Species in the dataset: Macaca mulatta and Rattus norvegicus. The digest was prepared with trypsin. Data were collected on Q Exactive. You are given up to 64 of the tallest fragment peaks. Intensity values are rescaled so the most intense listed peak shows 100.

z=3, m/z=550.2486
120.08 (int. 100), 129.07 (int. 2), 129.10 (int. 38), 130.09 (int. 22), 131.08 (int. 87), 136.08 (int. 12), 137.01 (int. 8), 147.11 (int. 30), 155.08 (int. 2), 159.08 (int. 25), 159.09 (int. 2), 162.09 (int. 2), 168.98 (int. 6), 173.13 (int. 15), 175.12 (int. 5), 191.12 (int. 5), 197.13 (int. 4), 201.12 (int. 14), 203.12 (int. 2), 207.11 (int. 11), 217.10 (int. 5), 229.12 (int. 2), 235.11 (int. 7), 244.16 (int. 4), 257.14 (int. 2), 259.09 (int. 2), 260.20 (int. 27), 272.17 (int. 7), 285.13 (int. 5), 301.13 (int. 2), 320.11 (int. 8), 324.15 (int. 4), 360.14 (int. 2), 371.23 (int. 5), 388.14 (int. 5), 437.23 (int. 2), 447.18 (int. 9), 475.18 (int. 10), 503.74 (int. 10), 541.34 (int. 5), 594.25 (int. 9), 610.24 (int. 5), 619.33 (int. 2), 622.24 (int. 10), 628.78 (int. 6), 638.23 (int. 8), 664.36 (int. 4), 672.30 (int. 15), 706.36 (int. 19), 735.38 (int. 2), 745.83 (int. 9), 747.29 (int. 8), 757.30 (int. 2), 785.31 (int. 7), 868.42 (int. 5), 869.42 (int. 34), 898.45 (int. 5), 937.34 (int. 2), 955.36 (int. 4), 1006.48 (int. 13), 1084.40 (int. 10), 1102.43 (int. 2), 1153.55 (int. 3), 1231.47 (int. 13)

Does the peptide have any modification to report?
Modifications to report: none.

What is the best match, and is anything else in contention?
1) SAFSCFHYSTEEIK | 0.99

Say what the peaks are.
* 120.08 = Imm-F
* 129.10 = y1-H2O+
* 130.09 = y1-NH3+
* 131.08 = a2+
* 136.08 = Imm-Y
* 147.11 = y1+
* 159.08 = b2+
* 207.11 = FS-CO internal
* 217.10 = FS-H2O internal
* 235.11 = FS internal
* 257.14 = FH-CO internal
* 259.09 = EE internal
* 260.20 = y2+
* 285.13 = FH internal
* 301.13 = HY internal
* 360.14 = TEE internal
* 371.23 = y3-H2O+
* 388.14 = CFH internal
* 475.18 = SCFH internal
* 503.74 = y8++
* 619.33 = y5+
* 628.78 = y10++
* 672.30 = y11++
* 706.36 = y6+
* 745.83 = y12++
* 869.42 = y7+
* 1006.48 = y8+
* 1153.55 = y9+

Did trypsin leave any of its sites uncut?
Zero missed sites.

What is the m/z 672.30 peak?
The identity of the m/z 672.30 peak is y11++: the last 11 residues (SCFHYSTEEIK), charge 2+.

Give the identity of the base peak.
m/z 120.08 = Imm-F; the immonium ion of phenylalanine.

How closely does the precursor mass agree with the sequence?
A theoretical m/z of 550.2486 puts the error at 0.0 ppm.